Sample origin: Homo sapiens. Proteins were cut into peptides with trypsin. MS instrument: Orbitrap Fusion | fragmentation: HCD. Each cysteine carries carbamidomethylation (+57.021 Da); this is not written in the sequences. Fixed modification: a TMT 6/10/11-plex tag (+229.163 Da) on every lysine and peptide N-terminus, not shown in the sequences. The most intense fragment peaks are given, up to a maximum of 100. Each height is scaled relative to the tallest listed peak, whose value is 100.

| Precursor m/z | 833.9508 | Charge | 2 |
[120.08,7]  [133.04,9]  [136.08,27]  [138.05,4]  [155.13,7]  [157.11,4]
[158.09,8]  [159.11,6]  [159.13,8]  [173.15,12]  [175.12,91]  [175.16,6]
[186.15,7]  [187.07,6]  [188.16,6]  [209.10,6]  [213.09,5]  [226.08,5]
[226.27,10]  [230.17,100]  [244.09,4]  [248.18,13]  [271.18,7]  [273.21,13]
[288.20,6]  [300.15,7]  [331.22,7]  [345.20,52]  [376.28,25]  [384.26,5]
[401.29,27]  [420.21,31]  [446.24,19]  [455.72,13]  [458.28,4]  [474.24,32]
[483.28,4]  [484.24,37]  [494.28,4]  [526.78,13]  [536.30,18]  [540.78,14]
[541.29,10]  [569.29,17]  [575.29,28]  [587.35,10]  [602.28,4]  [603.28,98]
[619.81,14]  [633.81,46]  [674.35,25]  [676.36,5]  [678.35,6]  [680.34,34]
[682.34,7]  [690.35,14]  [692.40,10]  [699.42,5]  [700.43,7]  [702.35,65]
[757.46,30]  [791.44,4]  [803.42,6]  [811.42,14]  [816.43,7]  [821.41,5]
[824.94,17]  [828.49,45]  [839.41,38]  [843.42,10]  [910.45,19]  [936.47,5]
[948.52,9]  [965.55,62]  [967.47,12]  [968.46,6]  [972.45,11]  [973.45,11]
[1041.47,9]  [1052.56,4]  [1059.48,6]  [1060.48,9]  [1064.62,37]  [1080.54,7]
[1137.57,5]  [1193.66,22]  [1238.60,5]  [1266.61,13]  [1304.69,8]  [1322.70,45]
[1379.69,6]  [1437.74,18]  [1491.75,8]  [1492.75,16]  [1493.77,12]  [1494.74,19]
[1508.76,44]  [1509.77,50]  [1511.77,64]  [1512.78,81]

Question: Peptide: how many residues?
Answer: A total of 13 residues.

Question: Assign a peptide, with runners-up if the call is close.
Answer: DEEVHAGLGELLR 0.99

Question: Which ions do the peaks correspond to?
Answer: y1-H2O = 157.11, y1-NH3 = 158.09, y1 = 175.12, GE internal = 187.07, HA internal = 209.10, tag ion = 230.17, y2-NH3 = 271.18, y2 = 288.20, LGE internal = 300.15, b1 = 345.20, y3-NH3 = 384.26, y3 = 401.29, a2 = 446.24, b6(2+) = 455.72, b2 = 474.24, y9(2+) = 483.28, b7(2+) = 484.24, b8(2+) = 540.78, b9(2+) = 569.29, a3 = 575.29, y5 = 587.35, b3 = 603.28, b10(2+) = 633.81, a4 = 674.35, b11(2+) = 690.35, y6 = 700.43, b4 = 702.35, y7 = 757.46, parent-H2O(2+) = 824.94, y8 = 828.49, b5 = 839.41, b6 = 910.45, y9-NH3 = 948.52, y9 = 965.55, b7 = 967.47, y10 = 1064.62, b8 = 1080.54, b9 = 1137.57, y11 = 1193.66, b10 = 1266.61, y12-H2O = 1304.69, y12 = 1322.70, b11 = 1379.69

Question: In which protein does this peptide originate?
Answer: Serpin H1 (SERPINH1, P50454), residues 104 to 116.